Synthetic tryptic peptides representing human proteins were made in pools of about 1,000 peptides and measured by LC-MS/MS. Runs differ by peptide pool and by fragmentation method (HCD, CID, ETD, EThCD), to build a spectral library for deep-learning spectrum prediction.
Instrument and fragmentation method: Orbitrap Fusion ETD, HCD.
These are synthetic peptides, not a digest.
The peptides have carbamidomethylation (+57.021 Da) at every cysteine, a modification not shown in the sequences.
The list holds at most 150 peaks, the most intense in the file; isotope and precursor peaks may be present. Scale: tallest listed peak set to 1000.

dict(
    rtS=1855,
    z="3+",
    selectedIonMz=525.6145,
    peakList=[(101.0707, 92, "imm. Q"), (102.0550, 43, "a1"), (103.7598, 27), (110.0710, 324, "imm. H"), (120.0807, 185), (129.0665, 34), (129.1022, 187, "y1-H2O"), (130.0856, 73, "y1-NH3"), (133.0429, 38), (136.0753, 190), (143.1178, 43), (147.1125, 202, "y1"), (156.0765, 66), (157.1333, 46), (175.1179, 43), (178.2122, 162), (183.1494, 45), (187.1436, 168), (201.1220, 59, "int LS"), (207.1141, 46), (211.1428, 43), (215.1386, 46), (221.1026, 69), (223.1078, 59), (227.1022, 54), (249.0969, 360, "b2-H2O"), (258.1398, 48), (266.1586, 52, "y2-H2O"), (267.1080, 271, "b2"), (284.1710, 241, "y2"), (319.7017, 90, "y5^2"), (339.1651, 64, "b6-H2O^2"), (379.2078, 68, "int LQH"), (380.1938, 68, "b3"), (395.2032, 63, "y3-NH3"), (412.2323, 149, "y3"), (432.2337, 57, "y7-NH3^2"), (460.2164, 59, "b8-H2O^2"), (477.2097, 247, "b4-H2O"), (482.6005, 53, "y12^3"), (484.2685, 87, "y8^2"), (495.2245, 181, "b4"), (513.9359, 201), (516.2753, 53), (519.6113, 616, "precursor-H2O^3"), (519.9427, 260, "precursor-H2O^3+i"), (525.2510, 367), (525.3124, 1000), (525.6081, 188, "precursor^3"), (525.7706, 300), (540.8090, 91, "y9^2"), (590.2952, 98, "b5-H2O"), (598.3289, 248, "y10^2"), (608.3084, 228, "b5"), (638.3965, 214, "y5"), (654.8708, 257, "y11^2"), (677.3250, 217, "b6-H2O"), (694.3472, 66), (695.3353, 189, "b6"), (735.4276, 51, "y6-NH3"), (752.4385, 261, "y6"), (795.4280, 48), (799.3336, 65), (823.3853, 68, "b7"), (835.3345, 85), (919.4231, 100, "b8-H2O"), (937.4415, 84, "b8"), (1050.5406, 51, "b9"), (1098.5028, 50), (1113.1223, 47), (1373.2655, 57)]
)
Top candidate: EHLDLSQNLLQHK
Certainty: secure
Elemental formula: C68H111N21O22
Calculated monoisotopic mass: 1573.8213 Da
Precursor neutral mass: 1573.822 Da
Order taken from the database: none